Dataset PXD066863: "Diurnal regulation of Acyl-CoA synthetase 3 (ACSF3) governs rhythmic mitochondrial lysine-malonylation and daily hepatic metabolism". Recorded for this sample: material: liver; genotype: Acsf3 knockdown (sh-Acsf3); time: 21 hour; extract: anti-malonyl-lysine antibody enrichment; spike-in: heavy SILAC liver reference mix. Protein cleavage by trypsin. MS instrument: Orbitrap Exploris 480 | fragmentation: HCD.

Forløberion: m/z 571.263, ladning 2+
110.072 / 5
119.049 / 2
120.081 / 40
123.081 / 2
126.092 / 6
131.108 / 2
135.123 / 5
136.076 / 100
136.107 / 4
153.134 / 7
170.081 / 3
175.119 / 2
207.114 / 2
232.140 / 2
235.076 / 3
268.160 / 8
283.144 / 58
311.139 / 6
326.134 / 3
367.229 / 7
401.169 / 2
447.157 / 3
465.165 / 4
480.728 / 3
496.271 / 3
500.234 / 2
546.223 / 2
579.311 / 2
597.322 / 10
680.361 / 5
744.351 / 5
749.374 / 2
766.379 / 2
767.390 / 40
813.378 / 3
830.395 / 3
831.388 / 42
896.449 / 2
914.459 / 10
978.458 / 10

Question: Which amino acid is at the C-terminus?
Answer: Lysine, i.e. K.

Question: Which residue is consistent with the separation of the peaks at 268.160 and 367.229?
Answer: The separation is 99.069, consistent with valine (V) at residue mass 99.068.

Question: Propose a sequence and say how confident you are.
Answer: YFSM(ox)TEVDK(+6), probability 99%

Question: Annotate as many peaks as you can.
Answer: imm(F) = 120.081 | y1-H2O = 135.123 | imm(Y) = 136.076 | y1-NH3 = 136.107 | y1 = 153.134 | internal-SM(ox) = 235.076 | y2 = 268.160 | a2 = 283.144 | b2 = 311.139 | y3 = 367.229 | internal-SM(ox)TE = 465.165 | y8-H2O++ = 480.728 | y4 = 496.271 | y5-H2O = 579.311 | y5 = 597.322 | y6-CH4SO = 680.361 | y6 = 744.351 | y7-CH4SO = 767.390 | y7-H2O = 813.378 | y7 = 831.388 | y8-CH4SO = 914.459 | y8 = 978.458

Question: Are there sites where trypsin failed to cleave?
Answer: None.